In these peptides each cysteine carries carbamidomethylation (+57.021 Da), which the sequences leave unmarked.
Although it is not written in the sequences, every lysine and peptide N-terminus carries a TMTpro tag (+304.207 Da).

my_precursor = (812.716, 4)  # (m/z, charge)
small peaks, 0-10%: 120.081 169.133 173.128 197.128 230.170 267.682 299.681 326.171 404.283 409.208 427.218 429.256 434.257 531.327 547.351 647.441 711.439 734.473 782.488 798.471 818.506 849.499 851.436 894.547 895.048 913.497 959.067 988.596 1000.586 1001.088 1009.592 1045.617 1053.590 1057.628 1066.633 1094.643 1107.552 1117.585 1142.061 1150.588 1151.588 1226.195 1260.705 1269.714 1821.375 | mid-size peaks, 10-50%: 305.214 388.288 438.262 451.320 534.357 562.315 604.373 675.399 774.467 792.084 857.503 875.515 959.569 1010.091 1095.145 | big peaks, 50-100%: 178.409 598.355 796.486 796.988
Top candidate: EQIVTIGNKPVETIGFDSIM[+15.9949]K (confidence 0.99)
Formula: C127[13C]21H246N28[15N]6O43S; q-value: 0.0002; Protein's organism: Homo sapiens; Neutral mass: 3246.835 Da; Residues whose order the peaks leave open: N8-K9, P10-V11
Fragment matches: 120.081 (immonium F) | 169.133 (int(PV-CO)) | 197.128 (int(PV)) | 267.682 (y2-CH4SO²⁺) | 299.681 (y2²⁺) | 305.214 (whole tag) | 326.171 (int(PVE)) | 427.218 (int(PVET)) | 434.257 (b1) | 451.320 (y1) | 534.357 (y2-CH4SO) | 547.351 (int(NK)) | 562.315 (b2) | 598.355 (y2) | 604.373 (int(GNK)) | 647.441 (y3-CH4SO) | 675.399 (b3) | 711.439 (y3) | 734.473 (y4-CH4SO) | 774.467 (b4) | 796.486 (b9²⁺) | 796.988 (b9²⁺ M+1) | 798.471 (y4) | 849.499 (y5-CH4SO) | 857.503 (b5-H2O) | 875.515 (b5) | 894.547 (b11²⁺) | 895.048 (b11²⁺ M+1) | 913.497 (y5) | 959.067 (b12²⁺) | 959.569 (b12²⁺ M+1) | 988.596 (b6) | 1000.586 (b13-H2O²⁺) | 1001.088 (b13-NH3²⁺) | 1009.592 (b13²⁺) | 1010.091 (b13²⁺ M+1) | 1045.617 (b7) | 1053.590 (y7-CH4SO) | 1057.628 (b14-NH3²⁺) | 1094.643 (b15²⁺) | 1095.145 (b15²⁺ M+1) | 1117.585 (y7) | 1260.705 (b18-NH3²⁺)

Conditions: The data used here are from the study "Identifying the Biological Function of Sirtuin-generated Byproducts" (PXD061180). The sample comes from Homo sapiens. Conditions of this sample: strain: HCT116; material: cell lysate; extract: soluble fraction after 48-58 °C heat gradient; multiplexed treatments: water control, O-acetyl-ADP-ribose, ADP-ribose, nicotinamide, NAD, AMP (1 mM each). Cleaved with trypsin. Instrument: Orbitrap Fusion Lumos; fragmentation: HCD.